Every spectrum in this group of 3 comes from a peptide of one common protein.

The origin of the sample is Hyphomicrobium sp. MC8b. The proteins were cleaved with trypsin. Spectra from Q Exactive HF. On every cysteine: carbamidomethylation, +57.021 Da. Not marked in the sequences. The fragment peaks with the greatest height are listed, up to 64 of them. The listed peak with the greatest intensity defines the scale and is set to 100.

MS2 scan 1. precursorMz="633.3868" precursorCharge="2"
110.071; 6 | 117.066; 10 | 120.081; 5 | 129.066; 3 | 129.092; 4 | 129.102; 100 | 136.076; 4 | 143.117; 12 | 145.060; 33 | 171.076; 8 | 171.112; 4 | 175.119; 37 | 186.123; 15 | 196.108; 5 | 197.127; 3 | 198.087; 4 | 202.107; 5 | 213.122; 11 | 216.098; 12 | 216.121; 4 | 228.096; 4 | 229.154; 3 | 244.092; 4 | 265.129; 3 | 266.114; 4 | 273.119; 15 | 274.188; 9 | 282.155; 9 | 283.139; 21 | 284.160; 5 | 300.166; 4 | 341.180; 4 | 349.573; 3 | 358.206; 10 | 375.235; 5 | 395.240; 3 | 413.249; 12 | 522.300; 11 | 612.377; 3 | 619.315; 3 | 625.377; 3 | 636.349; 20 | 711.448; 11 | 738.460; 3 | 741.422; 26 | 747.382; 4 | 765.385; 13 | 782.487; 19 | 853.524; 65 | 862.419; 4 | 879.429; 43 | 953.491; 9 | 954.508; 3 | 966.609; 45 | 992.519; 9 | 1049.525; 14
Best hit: NGKIAAVNLRPL
How sure: 99%
Peak annotations: 229.154 is y2, 612.377 is y5, 711.448 is y6, 782.487 is y7, 853.524 is y8, 966.609 is y9, 300.166 is b3, 413.249 is b4, 282.155 is b3-H2O, 283.139 is b3-NH3, 395.240 is b4-H2O
Probable second peptide in the scan: SGAGINENFTVR, 2+, precursor 632.82. Ions: 145.060 is b2, 175.119 is y1, 216.098 is b3, 273.119 is b4, 274.188 is y2, 375.235 is y3, 522.300 is y4, 636.349 is y5, 765.385 is y6, 879.429 is y7, 992.519 is y8

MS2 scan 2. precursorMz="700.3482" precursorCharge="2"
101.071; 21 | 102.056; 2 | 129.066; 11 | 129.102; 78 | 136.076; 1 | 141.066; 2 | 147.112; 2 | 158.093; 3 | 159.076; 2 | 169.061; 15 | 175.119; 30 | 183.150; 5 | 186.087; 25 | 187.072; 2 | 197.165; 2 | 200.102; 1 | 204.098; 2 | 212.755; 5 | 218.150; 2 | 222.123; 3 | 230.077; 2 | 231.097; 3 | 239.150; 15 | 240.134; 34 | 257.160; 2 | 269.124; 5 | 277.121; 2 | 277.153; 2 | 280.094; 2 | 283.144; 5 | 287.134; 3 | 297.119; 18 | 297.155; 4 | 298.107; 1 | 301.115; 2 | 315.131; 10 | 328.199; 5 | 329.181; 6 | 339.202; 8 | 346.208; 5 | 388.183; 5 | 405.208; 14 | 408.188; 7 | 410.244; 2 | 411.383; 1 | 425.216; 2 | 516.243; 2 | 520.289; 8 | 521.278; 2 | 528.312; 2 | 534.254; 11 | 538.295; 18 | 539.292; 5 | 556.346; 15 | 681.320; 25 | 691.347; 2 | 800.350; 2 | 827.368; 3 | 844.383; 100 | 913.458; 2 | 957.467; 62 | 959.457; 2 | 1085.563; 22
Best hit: EGQKIYFETER
How sure: 99%
Peak annotations: 175.119 is y1, 405.208 is y3, 534.254 is y4, 681.320 is y5, 844.383 is y6, 957.467 is y7, 1085.563 is y8, 187.072 is b2, 315.131 is b3, 158.093 is y1-NH3, 388.183 is y3-NH3, 516.243 is y4-H2O, 169.061 is b2-H2O, 297.119 is b3-H2O, 298.107 is b3-NH3, 425.216 is b4-H2O, 538.295 is b5-H2O, 102.056 is a1, 159.076 is a2, 287.134 is a3, 691.347 is precursor-H2O^2, 186.087 is internal GQ, 231.097 is internal ET, 257.160 is internal QK, 277.121 is internal FE, 277.153 is internal IY, 101.071 is imm Q, 136.076 is imm Y

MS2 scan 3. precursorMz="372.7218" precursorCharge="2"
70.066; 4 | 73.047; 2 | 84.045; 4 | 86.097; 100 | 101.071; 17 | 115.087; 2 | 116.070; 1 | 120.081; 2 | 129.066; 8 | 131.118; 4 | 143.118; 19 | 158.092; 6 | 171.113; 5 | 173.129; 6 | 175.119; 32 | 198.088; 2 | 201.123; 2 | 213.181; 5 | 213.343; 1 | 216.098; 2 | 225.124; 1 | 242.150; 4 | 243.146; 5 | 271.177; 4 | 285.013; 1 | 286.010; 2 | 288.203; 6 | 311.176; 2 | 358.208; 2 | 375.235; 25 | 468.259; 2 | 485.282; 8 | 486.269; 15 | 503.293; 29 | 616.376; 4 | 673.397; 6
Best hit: AGLQSLR
How sure: 99%
Peak annotations: 175.119 is y1, 288.203 is y2, 375.235 is y3, 503.293 is y4, 616.376 is y5, 673.397 is y6, 129.066 is b2, 242.150 is b3, 158.092 is y1-NH3, 271.177 is y2-NH3, 358.208 is y3-NH3, 485.282 is y4-H2O, 486.269 is y4-NH3, 243.146 is y4-H2O^2, 101.071 is a2, 143.118 is internal GL-CO, 171.113 is internal GL, 173.129 is internal SL-CO, 198.088 is internal QS-H2O, 201.123 is internal SL, 216.098 is internal QS, 84.045 is imm Q-NH3, 86.097 is imm L/I

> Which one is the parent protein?
Cold-shock DNA-binding protein family (SAMN04488557_2673, A0A1I7NPY7, Hyphomicrobium facile).

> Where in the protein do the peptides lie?
AGLQSLR (37-43), EGQKIYFETER (44-54), NGKIAAVNLRPL (57-68).

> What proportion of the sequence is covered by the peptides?
In residues: 30 of 68, or 44%.